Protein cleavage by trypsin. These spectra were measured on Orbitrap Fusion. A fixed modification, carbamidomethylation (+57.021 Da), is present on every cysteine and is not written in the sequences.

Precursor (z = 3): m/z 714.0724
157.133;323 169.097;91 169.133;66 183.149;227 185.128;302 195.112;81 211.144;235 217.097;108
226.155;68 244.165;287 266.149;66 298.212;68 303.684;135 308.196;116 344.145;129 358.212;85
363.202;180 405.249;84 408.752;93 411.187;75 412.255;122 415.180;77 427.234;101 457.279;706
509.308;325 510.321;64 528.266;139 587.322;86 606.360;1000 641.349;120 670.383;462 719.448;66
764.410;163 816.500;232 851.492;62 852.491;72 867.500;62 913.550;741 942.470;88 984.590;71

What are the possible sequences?
ALIDDLPLFSAAPPLPPPAPK, very strong

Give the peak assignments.
m/z 157.13: a(2)
m/z 169.10: internal AP
m/z 183.15: internal LP-CO
m/z 185.13: b(2)
m/z 195.11: internal PP
m/z 211.14: internal LP
m/z 226.16: y(2)-H2O
m/z 244.17: y(2)
m/z 266.15: internal APP
m/z 298.21: b(3)
m/z 303.68: y(6)++
m/z 308.20: internal PPL
m/z 344.15: internal IDD
m/z 358.21: internal PLF
m/z 363.20: internal PPPA
m/z 405.25: internal PPLP
m/z 408.75: y(8)++
m/z 412.26: y(4)
m/z 457.28: y(9)++
m/z 509.31: y(5)
m/z 528.27: b(5)
m/z 587.32: internal PLFSAA
m/z 606.36: y(6)
m/z 641.35: b(6)
m/z 719.45: y(7)
m/z 816.50: y(8)
m/z 851.49: b(8)
m/z 913.55: y(9)
m/z 984.59: y(10)

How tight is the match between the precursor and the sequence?
The computed m/z is 714.0733; the error is therefore -1.2 ppm.

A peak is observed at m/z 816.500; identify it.
The ion at m/z 816.500 is y(8), corresponding to the last 8 residues (PLPPPAPK), charge 1+.

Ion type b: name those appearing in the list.
b2, b3, b5, b6 and b8.

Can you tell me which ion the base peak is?
m/z 606.360 is labelled y(6), which refers to the last 6 residues (PPPAPK), charge 1+.